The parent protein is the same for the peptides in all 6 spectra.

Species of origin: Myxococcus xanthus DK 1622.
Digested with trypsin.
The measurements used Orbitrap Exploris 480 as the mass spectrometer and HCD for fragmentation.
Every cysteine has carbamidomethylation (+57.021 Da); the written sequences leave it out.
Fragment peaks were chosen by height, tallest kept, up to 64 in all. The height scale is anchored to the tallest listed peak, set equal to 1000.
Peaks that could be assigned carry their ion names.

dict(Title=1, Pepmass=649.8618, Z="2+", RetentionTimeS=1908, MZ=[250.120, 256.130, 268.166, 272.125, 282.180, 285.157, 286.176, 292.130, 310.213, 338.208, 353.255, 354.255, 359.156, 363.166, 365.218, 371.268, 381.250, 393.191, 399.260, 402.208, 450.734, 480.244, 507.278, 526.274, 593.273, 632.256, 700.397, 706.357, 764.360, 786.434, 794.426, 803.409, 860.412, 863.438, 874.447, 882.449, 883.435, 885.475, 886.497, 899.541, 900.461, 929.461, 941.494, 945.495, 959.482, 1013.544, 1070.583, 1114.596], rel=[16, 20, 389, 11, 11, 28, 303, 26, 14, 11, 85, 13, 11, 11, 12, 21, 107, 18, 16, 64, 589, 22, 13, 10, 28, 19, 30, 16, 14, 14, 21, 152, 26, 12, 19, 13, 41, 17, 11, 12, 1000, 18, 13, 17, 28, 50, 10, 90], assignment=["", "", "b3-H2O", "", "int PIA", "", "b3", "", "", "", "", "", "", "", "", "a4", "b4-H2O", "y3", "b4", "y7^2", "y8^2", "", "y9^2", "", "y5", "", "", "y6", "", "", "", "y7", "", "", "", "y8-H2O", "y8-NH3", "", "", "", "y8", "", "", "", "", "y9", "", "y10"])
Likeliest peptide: ALTLPPIAEMSR, probability 99%

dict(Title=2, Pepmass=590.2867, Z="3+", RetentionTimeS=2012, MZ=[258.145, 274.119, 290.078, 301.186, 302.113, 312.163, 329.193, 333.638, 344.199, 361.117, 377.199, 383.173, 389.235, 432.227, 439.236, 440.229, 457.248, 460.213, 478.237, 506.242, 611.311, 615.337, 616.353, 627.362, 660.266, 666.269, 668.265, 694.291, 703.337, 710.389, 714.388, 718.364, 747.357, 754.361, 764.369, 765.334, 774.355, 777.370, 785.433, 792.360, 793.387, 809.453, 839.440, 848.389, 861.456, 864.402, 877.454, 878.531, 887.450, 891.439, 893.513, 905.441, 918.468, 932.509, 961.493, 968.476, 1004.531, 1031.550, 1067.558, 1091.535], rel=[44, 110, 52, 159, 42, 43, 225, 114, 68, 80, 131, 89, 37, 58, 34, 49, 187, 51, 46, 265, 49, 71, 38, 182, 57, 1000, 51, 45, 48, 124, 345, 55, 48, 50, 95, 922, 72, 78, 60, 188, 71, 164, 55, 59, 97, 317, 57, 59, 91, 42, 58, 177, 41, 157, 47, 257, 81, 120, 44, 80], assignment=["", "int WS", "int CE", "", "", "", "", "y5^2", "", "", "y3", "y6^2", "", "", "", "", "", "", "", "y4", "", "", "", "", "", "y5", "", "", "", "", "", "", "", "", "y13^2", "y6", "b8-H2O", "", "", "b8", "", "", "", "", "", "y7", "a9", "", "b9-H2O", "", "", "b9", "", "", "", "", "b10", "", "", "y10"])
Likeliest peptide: IAGWSYGGLVVCEMAR, probability 99%
Another precursor seems to contribute: ELRPDVVLADVMMPGK, 3+, precursor 590.65. Ions: y3 301.186, y4 432.227, b5 611.311, b7 809.453

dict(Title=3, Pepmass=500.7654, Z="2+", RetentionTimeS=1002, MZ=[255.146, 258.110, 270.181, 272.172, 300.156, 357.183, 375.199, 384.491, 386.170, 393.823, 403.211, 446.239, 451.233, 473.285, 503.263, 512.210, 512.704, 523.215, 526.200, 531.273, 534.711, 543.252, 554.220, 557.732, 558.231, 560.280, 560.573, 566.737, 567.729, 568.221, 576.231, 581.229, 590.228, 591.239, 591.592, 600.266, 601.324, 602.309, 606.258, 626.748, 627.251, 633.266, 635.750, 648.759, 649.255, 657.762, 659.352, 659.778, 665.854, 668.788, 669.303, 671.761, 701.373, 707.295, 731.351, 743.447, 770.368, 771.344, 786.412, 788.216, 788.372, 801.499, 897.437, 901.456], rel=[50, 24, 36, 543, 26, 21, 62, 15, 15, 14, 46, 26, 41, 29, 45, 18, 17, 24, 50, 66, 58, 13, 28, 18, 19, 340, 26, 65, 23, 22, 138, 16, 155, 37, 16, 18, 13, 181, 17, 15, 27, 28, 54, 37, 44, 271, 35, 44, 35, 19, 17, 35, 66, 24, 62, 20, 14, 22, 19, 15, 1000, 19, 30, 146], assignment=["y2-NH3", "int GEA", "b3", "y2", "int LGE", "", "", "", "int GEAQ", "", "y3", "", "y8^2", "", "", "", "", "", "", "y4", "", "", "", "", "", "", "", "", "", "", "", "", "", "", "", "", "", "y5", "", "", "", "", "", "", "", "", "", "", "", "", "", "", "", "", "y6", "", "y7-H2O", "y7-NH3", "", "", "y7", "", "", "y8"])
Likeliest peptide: VLGEAQMPR, probability 99%

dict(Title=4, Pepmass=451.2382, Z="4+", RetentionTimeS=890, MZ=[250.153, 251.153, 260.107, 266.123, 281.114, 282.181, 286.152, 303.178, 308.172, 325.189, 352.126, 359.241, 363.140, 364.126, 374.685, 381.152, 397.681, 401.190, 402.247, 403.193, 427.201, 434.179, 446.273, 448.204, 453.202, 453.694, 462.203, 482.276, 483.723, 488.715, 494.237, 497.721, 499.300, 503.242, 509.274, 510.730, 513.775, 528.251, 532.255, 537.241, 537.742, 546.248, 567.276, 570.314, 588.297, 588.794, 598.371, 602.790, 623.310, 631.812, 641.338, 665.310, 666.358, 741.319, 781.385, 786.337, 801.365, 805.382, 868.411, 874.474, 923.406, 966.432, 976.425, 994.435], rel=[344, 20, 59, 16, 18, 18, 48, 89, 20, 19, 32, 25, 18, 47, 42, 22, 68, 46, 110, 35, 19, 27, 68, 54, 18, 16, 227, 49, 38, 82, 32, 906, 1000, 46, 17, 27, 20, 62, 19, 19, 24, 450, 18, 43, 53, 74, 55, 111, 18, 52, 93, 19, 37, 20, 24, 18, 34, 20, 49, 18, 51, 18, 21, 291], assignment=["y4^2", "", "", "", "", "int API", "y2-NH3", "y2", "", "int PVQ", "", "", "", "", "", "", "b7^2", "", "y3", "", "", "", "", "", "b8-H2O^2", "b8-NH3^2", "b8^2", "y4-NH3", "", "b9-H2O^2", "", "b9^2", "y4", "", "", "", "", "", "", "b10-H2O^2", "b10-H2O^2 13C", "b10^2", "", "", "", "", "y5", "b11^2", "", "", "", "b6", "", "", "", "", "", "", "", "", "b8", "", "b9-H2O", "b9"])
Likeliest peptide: AHDRGQEEAPIVPVQR, probability 99%

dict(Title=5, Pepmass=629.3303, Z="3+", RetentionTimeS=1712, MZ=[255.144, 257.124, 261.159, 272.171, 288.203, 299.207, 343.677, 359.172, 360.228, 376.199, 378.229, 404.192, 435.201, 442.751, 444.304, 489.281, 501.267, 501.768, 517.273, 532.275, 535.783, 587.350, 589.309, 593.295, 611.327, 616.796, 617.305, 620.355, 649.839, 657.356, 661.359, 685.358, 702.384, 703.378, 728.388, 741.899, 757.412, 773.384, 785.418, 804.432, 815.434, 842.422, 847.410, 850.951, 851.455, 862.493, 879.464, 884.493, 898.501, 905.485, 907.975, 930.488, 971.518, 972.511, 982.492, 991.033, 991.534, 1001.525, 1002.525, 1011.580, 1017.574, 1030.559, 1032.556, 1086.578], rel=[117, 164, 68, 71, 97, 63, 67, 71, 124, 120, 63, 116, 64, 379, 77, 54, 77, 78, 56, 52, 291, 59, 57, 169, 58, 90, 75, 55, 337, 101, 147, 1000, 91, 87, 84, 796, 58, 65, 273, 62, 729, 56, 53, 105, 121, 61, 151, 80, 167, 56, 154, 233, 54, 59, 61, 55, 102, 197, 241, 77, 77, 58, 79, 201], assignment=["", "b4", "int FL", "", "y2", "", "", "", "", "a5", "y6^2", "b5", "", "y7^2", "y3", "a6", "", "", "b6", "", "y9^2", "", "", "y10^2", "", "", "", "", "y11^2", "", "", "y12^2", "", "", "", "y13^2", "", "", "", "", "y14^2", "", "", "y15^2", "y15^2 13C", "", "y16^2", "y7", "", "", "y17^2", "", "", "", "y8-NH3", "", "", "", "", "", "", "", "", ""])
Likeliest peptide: AGGAFLALDADEPVDRLR, probability 99%

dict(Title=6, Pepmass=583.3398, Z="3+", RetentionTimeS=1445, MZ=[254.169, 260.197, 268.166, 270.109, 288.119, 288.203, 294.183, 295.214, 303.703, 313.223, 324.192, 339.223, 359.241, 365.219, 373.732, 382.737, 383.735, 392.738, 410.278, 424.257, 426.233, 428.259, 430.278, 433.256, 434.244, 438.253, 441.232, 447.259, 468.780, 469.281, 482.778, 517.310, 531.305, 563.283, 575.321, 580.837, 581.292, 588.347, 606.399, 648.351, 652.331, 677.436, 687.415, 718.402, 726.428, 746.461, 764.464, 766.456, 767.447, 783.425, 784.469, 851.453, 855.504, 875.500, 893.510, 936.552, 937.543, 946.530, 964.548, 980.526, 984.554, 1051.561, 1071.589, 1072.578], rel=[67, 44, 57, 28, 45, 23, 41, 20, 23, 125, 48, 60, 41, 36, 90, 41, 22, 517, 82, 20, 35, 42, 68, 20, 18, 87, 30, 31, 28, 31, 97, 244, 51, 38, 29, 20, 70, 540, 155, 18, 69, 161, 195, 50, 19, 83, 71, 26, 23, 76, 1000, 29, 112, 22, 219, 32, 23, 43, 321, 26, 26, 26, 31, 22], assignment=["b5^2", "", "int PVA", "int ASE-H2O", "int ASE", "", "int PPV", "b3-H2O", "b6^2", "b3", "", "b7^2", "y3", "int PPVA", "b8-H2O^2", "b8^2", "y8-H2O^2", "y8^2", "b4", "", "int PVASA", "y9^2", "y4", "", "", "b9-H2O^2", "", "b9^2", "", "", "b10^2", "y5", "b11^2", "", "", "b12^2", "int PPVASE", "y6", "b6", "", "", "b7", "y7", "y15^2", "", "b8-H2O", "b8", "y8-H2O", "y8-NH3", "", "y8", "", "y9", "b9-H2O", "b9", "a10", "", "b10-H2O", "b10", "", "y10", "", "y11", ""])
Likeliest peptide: KALPPVASEAPVASALAR, probability 99%

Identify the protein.
Non-ribosomal peptide synthetase (MXAN_4296, Q1D4F2).

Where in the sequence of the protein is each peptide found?
AHDRGQEEAPIVPVQR (54-69), AGGAFLALDADEPVDRLR (603-620), KALPPVASEAPVASALAR (1028-1045), IAGWSYGGLVVCEMAR (1214-1229), VLGEAQMPR (1271-1279), ALTLPPIAEMSR (1407-1418).

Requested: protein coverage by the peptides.
In residues: 89 of 1435, or 6%.